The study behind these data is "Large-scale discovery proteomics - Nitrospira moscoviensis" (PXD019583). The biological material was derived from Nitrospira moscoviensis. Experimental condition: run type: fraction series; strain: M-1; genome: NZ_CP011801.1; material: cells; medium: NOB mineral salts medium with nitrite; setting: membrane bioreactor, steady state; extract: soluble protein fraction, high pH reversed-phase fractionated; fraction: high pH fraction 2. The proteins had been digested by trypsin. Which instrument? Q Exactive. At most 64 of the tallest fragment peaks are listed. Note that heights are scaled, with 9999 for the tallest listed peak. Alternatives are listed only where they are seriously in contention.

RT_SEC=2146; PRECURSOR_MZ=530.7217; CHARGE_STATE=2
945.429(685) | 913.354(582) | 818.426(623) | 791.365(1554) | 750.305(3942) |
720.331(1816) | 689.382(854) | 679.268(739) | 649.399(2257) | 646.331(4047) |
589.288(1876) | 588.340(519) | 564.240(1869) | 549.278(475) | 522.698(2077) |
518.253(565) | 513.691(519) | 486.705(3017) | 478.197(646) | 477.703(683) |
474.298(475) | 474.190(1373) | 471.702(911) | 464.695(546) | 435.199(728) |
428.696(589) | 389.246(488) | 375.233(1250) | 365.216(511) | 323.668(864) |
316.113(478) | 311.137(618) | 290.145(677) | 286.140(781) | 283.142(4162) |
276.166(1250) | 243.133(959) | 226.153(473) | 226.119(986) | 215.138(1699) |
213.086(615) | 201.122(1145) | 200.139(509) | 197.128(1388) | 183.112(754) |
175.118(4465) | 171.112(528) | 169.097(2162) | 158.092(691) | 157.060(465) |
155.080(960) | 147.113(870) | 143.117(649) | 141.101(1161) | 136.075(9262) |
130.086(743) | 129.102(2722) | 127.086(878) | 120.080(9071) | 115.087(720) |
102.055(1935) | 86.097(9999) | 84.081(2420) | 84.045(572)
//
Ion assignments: 136.075: imm. Y, 120.080: imm. F, 175.118: y1, 283.142: a2, 750.305: y6, 102.055: imm. E, 564.240: y4, 679.268: y5, 435.199: y3, 158.092: y1-17, 311.137: b2, 84.045: imm. E-18, 316.113: int. ADE
First choice: FYADEMER
Chance of being right: 99%
Molecular formula: C46H65N11O16S
Error: -4.1 ppm
Explained intensity: 37%
Backbone bonds with an ion: 5 of 7
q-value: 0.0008
Organism: Nitrospira moscoviensis
Measured neutral mass: 1059.429 Da
Order taken from the database: F1-Y2, M6-E7
Another precursor seems to contribute: IGPAMAVEDR (2+), giving 171.112: b2, 290.145: y2, 518.253: y4, 589.288: y5, 720.331: y6, 791.365: y7